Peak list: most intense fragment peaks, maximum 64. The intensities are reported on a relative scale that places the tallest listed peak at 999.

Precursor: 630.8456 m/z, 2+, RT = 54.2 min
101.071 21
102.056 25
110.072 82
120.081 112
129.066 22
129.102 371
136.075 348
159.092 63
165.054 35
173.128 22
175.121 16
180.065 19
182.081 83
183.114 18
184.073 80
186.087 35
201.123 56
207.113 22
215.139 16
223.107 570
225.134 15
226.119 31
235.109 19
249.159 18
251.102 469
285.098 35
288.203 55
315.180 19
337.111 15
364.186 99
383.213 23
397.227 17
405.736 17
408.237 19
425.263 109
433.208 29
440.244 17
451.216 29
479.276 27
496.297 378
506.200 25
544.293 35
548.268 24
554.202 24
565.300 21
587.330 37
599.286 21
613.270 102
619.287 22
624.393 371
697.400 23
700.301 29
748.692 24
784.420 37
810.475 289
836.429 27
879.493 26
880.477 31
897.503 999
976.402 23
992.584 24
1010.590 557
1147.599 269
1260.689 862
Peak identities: 288.203: y2 | 425.263: y3 | 496.297: y4 | 624.393: y5 | 810.475: y6 | 405.736: y6++ | 897.503: y7 | 1010.590: y8 | 587.330: y9++ | 251.102: b2 | 364.186: b3 | 451.216: b4 | 836.429: b7 | 565.300: b9++ | 408.237: y3-NH3 | 479.276: y4-NH3 | 397.227: y6-NH3++ | 879.493: y7-H2O | 880.477: y7-NH3 | 992.584: y8-H2O | 433.208: b4-H2O | 619.287: b5-H2O | 223.107: a2 | 1260.689: parent | 173.128: internal LS-CO | 183.114: internal LS-H2O | 201.123: internal LS | 315.180: internal WK | 110.072: imm(H) | 136.075: imm(Y) | 159.092: imm(W)
Peptide: SYLSWKAHRL
Probability: 99%
Modifications: none
Formula: C59H89N17O14
Error: -0.7 ppm
Share of listed intensity explained: 77%
Protein's organism: Homo sapiens
Order not fixed by the main ion series: none

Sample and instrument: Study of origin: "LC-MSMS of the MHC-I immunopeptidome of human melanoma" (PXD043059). The sample material stems from Homo sapiens. Recorded for this sample: extract: MHC class I immunoprecipitated peptides. No protease was added before measurement. MS/MS acquired on orbitrap.